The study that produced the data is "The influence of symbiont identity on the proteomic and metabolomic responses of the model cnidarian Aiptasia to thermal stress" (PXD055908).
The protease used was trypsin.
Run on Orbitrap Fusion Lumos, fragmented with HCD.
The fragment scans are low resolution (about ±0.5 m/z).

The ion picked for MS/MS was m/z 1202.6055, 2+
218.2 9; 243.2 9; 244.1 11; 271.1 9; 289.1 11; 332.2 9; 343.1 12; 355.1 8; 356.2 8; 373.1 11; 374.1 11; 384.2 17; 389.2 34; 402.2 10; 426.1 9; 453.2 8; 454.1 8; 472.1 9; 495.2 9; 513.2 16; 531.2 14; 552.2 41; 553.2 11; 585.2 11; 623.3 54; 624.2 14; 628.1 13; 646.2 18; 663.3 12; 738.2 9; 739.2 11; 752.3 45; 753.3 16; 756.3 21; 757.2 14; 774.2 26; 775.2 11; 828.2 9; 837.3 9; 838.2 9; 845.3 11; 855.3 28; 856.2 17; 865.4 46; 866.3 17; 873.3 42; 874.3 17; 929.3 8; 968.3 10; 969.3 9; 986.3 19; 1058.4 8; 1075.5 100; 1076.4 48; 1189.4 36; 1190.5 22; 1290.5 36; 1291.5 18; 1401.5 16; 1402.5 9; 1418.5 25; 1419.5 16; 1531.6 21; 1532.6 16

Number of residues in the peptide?
23 residues in total.

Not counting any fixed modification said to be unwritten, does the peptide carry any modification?
No, none to report.

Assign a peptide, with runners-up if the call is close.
{"SGGSLEDQVIQTNPILEAYGNAK": "very high, 99%"}

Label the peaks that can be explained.
1075.5 -> y10 | 623.3 -> y6 | 1076.4 -> y10 M+1 | 865.4 -> y8 | 752.3 -> y7 | 873.3 -> b9 | 552.2 -> y5 | 1189.4 -> y11 | 1290.5 -> y12 | 389.2 -> y4 | 855.3 -> b9-H2O | 774.2 -> b8 | 1418.5 -> y13 | 1190.5 -> y11 M+1 | 1531.6 -> y14 | 756.3 -> b8-H2O | 986.3 -> b10 | 646.2 -> b7 | 1291.5 -> y12 M+1 | 874.3 -> b9 M+1 | 866.3 -> y8 M+1 | 753.3 -> y7 M+1 | 513.2 -> b6-H2O | 1419.5 -> y13 M+1 | 1532.6 -> y14 M+1 | 531.2 -> b6 | 624.2 -> y6 M+1 | 628.1 -> b7-H2O | 553.2 -> y5 M+1 | 374.1 -> a5 | 845.3 -> a9 | 289.1 -> b4 | 775.2 -> b8 M+1 | 402.2 -> b5 | 968.3 -> b10-H2O | 218.2 -> y2 | 332.2 -> y3 | 1058.4 -> y10-NH3 or y19++

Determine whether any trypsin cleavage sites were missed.
The peptide contains none.

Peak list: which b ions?
b4, b5, b6, b7, b8, b9 and b10.

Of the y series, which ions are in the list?
y2, y3, y4, y5, y6, y7, y8, y10, y11, y12, y13 and y14.